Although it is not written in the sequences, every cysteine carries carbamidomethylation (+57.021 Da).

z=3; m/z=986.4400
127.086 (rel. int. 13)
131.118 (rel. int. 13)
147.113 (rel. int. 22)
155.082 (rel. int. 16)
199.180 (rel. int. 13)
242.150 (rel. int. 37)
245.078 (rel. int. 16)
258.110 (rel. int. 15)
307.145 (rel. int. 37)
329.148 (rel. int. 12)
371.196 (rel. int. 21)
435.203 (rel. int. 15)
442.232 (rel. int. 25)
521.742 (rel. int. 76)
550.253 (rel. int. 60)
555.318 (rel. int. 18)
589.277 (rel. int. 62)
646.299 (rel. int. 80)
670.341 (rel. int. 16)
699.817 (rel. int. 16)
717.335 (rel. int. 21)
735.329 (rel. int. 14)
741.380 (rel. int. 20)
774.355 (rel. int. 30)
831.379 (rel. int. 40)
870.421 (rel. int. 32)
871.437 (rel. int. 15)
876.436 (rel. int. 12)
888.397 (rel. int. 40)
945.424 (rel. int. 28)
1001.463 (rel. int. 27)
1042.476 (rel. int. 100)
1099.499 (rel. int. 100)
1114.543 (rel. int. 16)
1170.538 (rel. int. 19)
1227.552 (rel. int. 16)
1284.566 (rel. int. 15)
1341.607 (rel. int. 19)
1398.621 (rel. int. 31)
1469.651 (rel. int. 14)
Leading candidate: LQEALDAEMLEDEAGGGGAGPGGACKAEPR isolated at M+1 (highly likely, 90%)
Formula: C120H194N36O47S2
Theoretical neutral mass: 2955.3338 Da
Bond coverage: 9 of 29
From protein: Heterogeneous nuclear ribonucleoprotein U-like protein 2 (HNRNPUL2, Q1KMD3)
Location: 33-62
Annotated peaks:
y23-H2O 2+ 1099.499
b2 242.150
b8 870.421
b9 1001.463
b4 442.232
b3 371.196
b7 741.380
b5 555.318
b10 1114.543
b6 670.341
y27-H2O 2+ 1284.566
int EAG 258.110
b13-H2O 1469.651
int QEA 329.148

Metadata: Species sampled: Homo sapiens. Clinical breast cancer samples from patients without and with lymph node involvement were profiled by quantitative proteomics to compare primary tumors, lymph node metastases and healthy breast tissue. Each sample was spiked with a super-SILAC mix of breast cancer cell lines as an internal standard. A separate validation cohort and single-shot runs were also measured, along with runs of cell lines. Experimental condition: material: cell line. The enzyme used for digestion was trypsin. Precursors were fragmented using HCD.